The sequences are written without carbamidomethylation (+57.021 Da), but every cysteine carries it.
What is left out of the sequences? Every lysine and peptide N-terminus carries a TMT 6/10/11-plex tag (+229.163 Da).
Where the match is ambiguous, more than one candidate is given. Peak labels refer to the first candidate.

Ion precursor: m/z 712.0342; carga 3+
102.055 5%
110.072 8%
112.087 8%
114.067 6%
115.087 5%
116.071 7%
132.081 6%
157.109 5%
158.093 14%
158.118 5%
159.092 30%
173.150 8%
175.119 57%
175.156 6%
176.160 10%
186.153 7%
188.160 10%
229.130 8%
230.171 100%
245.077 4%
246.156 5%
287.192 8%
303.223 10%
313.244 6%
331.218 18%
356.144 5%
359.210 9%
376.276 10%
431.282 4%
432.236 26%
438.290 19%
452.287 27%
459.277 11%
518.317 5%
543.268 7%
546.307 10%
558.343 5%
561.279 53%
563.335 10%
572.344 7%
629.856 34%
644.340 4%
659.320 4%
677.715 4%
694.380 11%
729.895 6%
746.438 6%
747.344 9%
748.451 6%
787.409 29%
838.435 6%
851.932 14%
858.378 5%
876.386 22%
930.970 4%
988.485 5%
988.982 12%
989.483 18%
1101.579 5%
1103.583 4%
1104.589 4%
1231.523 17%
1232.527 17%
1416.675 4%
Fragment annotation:
m/z 175.119: y1
m/z 246.156: y2
m/z 432.236: y3
m/z 561.279: y4
m/z 747.344: y6
m/z 876.386: y7
m/z 1231.523: y10
m/z 331.218: b1
m/z 459.277: b2
m/z 546.307: b3
m/z 452.287: b4^2+
m/z 572.344: b6^2+
m/z 629.856: b7^2+
m/z 694.380: b8^2+
m/z 729.895: b9^2+
m/z 787.409: b10^2+
m/z 851.932: b11^2+
m/z 157.109: y1-18
m/z 158.093: y1-17
m/z 229.130: y2-17
m/z 543.268: y4-18
m/z 858.378: y7-18
m/z 563.335: b6-18^2+
m/z 303.223: a1
m/z 431.282: a2
m/z 518.317: a3
m/z 245.077: int DE
m/z 356.144: int PE[Methyl]D
m/z 102.055: imm E
m/z 112.087: imm R-17
m/z 159.092: imm W
m/z 230.171: whole tag
m/z 1232.527: y10 isotope
Candidate: TQSKPE[Methyl]DEADEWAR [85%]
Mass error: +3.0 ppm
Protein's organism: Mus musculus
Stretches of unproven order: P5-E6

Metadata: Source species: Mus musculus. Recorded for this sample: strain: C57BL/6 background; material: tibialis anterior muscle; health: mixed: healthy and Duchenne muscular dystrophy models; time: 16 weeks of age; multiplexed genotypes: wild type, mdx, mdx52 (3 mice each); fraction: IEF fraction 44. Proteins were subjected to digestion with trypsin. The fragmentation method was HCD, and the measurements were made on Q Exactive.